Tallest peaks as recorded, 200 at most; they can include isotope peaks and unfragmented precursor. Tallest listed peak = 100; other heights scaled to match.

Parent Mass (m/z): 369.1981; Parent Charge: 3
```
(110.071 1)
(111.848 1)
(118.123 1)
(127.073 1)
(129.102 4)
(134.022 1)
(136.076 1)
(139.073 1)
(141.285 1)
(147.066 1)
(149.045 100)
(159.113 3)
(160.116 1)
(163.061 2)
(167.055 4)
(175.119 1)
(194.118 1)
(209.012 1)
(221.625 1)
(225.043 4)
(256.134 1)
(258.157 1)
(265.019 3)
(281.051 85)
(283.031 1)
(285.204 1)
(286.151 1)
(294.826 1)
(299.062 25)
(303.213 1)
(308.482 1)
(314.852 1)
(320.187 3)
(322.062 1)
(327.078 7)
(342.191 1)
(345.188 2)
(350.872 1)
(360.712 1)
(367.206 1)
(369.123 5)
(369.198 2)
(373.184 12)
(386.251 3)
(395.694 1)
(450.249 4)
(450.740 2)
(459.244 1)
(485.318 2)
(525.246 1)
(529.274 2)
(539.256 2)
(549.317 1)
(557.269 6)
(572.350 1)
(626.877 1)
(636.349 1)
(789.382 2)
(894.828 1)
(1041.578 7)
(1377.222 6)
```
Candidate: RESPSVKRM[+15.9949] [very likely]
Modifications: oxidation on M9 | Formula: C44H80N16O15S | Monoisotopic mass: 1104.5710 Da | Precursor mass error: +1.3 ppm | Matched intensity: 13% | Bond coverage: 5 of 8 | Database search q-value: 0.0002 | Neutral mass: 1104.572 Da | Order not fixed by the main ion series: R1-E2, K7-M9
Ions assigned:
450.25 → y3
549.32 → y4
636.35 → y5
367.21 → y6++
286.15 → b2
373.18 → b3
557.27 → b5
386.25 → y3-CH4SO
485.32 → y4-CH4SO
572.35 → y5-CH4SO
539.26 → b5-H2O
258.16 → a2
345.19 → a3
529.27 → a5
369.20 → precursor+++

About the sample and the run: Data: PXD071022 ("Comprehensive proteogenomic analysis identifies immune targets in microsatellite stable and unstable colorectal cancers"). Material from Homo sapiens was analysed. The sample: material: primary tumor tissue (sigmoid colon); clinical group: colon adenocarcinoma; extract: HLA class I peptides (W6/32 immunoprecipitation). Enzyme field: none; sample not digested. These spectra were measured on Orbitrap Ascend.